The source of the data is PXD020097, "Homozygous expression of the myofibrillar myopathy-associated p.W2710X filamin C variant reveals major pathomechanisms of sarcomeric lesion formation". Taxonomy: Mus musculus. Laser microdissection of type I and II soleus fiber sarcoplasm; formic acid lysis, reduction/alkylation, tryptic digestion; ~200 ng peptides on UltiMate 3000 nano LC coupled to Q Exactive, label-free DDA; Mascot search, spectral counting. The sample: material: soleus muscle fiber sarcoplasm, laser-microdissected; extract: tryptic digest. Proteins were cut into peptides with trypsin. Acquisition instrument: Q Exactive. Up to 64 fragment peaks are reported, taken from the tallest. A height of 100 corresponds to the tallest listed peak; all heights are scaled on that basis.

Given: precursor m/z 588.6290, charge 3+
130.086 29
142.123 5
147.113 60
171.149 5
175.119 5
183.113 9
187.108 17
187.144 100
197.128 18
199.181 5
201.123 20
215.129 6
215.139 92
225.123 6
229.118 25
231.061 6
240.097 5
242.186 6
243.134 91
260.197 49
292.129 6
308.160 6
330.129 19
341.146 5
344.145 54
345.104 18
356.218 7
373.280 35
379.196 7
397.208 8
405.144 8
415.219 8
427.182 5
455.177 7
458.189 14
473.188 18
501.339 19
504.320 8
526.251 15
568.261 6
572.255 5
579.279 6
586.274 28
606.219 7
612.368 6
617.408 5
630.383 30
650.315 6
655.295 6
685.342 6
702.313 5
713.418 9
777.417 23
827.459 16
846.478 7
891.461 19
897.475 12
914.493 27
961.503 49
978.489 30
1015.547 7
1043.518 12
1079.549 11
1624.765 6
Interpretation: LELDDVTSNM(ox)EQIIK
Posterior probability: 99%
Modified residues: oxidation on M10; Elemental formula: C74H126N18O29S; Calculated mass: 1762.8659 Da; Precursor mass error: -0.4 ppm; Matched intensity: 74%; Backbone bonds with an ion: 12 of 14; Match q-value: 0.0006; Precursor neutral mass: 1762.865 Da
Fragment annotation:
- 147.113: y1
- 260.197: y2
- 373.280: y3
- 187.144: y3++
- 501.339: y4
- 630.383: y5
- 777.417: y6
- 891.461: y7
- 978.489: y8
- 1079.549: y9
- 243.134: b2
- 356.218: b3
- 586.274: b5
- 685.342: b6
- 130.086: y1-NH3
- 242.186: y2-H2O
- 612.368: y5-H2O
- 713.418: y6-CH4SO
- 827.459: y7-CH4SO
- 914.493: y8-CH4SO
- 1015.547: y9-CH4SO
- 225.123: b2-H2O
- 568.261: b5-H2O
- 215.139: a2
- 183.113: internal VT-H2O
- 201.123: internal VT
- 229.118: internal LD
- 231.061: internal DD
- 330.129: internal DDV
- 344.145: internal LDD
- 405.144: internal M(ox)EQ
- 473.188: internal ELDD